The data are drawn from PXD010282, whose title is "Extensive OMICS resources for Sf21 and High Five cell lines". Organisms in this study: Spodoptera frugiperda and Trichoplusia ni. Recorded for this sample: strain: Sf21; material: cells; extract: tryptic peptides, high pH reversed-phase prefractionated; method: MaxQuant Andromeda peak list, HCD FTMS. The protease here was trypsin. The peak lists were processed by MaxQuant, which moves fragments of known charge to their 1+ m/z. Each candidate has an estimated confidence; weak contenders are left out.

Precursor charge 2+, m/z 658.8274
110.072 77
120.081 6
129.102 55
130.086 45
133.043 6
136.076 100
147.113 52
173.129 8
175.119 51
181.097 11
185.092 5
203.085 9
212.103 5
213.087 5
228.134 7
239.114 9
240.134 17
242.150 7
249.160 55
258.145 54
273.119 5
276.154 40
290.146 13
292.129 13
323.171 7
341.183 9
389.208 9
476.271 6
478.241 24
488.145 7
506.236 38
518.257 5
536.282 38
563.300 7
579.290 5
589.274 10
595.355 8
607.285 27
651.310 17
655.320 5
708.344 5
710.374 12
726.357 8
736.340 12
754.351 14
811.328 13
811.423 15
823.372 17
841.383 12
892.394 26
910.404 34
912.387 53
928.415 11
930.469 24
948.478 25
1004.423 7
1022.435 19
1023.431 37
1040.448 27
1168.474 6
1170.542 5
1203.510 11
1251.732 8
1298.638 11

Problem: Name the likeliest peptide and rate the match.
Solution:
1) (pyro)-QGSIHTFSSIEK (high)

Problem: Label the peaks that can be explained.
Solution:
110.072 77 imm H
120.081 6 imm F
129.102 55 y1-H2O
130.086 45 y1-NH3
133.043 6 ?
136.076 100 ?
147.113 52 y1
173.129 8 ?
175.119 51 ?
181.097 11 ?
185.092 5 ?
203.085 9 ?
212.103 5 ?
213.087 5 ?
228.134 7 ?
239.114 9 int. HT
240.134 17 ?
242.150 7 ?
249.160 55 ?
258.145 54 y2-H2O
273.119 5 ?
276.154 40 y2
290.146 13 ?
292.129 13 ?
323.171 7 ?
341.183 9 ?
389.208 9 ?
476.271 6 y4
478.241 24 a5
488.145 7 ?
506.236 38 b5
518.257 5 ?
536.282 38 ?
563.300 7 y5
579.290 5 a6
589.274 10 b6-H2O
595.355 8 ?
607.285 27 b6
651.310 17 ?
655.320 5 ?
708.344 5 ?
710.374 12 y6
726.357 8 a7
736.340 12 b7-H2O
754.351 14 b7
811.328 13 ?
811.423 15 y7
823.372 17 b8-H2O
841.383 12 b8
892.394 26 ?
910.404 34 b9-H2O
912.387 53 ?
928.415 11 b9
930.469 24 y8-H2O
948.478 25 y8
1004.423 7 ?
1022.435 19 ?
1023.431 37 ?
1040.448 27 ?
1168.474 6 ?
1170.542 5 b11
1203.510 11 ?
1251.732 8 ?
1298.638 11 ?